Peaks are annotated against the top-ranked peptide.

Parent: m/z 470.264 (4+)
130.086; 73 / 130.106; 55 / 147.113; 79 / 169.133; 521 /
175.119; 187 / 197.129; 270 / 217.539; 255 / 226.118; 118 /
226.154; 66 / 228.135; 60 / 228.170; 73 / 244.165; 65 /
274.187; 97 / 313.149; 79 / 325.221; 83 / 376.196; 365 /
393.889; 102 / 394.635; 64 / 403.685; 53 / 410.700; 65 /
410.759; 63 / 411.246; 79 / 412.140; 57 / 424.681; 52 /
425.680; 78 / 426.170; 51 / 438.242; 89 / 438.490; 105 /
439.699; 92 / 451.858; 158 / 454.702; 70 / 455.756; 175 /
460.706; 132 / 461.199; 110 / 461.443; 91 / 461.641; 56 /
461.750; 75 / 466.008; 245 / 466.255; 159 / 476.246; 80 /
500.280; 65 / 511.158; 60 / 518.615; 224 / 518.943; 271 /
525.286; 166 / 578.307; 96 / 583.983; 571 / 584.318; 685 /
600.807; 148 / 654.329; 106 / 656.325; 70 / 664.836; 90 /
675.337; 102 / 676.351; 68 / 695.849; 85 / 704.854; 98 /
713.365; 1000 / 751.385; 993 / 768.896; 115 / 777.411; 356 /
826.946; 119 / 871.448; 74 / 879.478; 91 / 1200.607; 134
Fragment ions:
y_1 +R	175.119
y_2 +V	274.187
y_3 +H	411.246
y_4 +N	525.286
y_5 +E	654.329
y_6 +P	751.385
y_6 2+	376.196
y_7 +K	879.478
y_10 +SSF	1200.607
y_10 2+	600.807
y_11 2+ +Q	664.836
y_12 2+ +P	713.365
y_13 2+ +K	777.411
y_13 3+	518.615
y_14 2+ +V	826.946
y_15 3+ +P	583.983
y_15 4+	438.242
b_2 +KP	226.154
b_3 +V	325.221
b_9 2+	500.280
y_11-NH3 2+	656.325
y_12-NH3 2+	704.854
y_13-NH3 2+	768.896
precursor-NH3 4+	466.008
int PV-CO	169.133
int PV	197.129
int PQ	226.118
int VK	228.170
int PQS	313.149
y_15 4+ isotope	438.490
precursor-NH3 4+ isotope	466.255
y_15 3+ isotope	584.318
Top candidate: KPVKPQSSFKPENHVR
Assignment confidence: almost certain
Formula: C84H136N26O23; Monoisotopic mass: 1877.0272 Da; Matched intensity: 72%; Bond coverage: 13 of 15; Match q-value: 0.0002; Organism: Mus musculus; Observed mass: 1877.027 Da

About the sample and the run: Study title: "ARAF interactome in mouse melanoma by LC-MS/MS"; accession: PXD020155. Organism of origin: Mus musculus. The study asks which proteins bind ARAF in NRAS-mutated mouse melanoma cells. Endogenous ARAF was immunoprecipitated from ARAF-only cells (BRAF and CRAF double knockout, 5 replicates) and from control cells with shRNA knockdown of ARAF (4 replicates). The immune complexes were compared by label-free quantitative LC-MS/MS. Sample conditions: strain: NRAS-mutated mouse melanoma cells; material: cultured melanoma cells; medium: HAM F-12 with 10% fetal bovine serum; extract: anti-ARAF immunoprecipitation, on-bead tryptic digest. Proteins were digested with trypsin. Mass spectrometer: Q Exactive HF-X. Fragmentation method: HCD.